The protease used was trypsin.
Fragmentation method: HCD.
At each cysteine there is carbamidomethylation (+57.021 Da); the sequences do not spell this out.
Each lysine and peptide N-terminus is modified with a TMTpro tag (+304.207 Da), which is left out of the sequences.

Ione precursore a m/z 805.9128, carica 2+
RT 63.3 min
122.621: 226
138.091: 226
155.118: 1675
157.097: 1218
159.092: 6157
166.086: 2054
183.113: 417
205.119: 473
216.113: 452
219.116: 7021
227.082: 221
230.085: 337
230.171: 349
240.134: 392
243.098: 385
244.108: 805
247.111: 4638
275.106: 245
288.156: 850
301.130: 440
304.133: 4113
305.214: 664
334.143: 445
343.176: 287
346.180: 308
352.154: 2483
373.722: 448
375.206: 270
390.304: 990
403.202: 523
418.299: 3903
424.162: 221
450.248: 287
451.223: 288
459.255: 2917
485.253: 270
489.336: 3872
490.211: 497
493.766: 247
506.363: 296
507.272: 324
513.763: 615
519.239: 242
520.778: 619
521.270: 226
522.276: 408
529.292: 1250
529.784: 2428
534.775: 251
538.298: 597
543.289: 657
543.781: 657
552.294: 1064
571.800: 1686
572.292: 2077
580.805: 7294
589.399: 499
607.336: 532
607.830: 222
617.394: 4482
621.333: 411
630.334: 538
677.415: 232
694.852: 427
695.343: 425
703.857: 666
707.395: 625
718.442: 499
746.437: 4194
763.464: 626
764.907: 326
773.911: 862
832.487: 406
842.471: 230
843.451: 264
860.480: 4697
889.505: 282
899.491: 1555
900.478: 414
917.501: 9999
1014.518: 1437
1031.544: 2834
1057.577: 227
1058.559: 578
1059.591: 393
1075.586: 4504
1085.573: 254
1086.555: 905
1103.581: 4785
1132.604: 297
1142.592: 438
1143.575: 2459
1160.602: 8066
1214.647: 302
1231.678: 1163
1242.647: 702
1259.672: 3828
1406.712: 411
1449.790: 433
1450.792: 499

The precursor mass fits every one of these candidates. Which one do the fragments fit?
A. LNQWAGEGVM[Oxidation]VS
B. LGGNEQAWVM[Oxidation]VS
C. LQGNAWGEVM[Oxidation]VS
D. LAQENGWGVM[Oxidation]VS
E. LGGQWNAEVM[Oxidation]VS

Answer: D

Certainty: secure, 99%
Annotation: 205.12 y2 | 352.15 y3 | 451.22 y4 | 418.30 b1 | 489.34 b2 | 617.39 b3 | 746.44 b4 | 860.48 b5 | 917.50 b6 | 1103.58 b7 | 1160.60 b8 | 1259.67 b9 | 1406.71 b10 | 288.16 y3-CH4SO | 334.14 y3-H2O | 842.47 b5-H2O | 843.45 b5-NH3 | 899.49 b6-H2O | 900.48 b6-NH3 | 1085.57 b7-H2O | 1086.56 b7-NH3 | 1142.59 b8-H2O | 1143.58 b8-NH3 | 1242.65 b9-NH3 | 390.30 a1 | 589.40 a3 | 718.44 a4 | 832.49 a5 | 889.51 a6 | 1075.59 a7 | 1132.60 a8 | 1231.68 a9 | 773.91 precursor-CH4SO++ | 157.10 internal GV | 216.11 internal GW-CO | 219.12 internal VM[Oxidation]-CO | 244.11 internal GW | 247.11 internal VM[Oxidation] | 301.13 internal GWG | 304.13 internal GVM[Oxidation] | 343.18 internal WGV | 346.18 internal VM[Oxidation]V | 403.20 internal GVM[Oxidation]V | 490.21 internal WGVM[Oxidation] | 159.09 Imm-W | 305.21 intact tag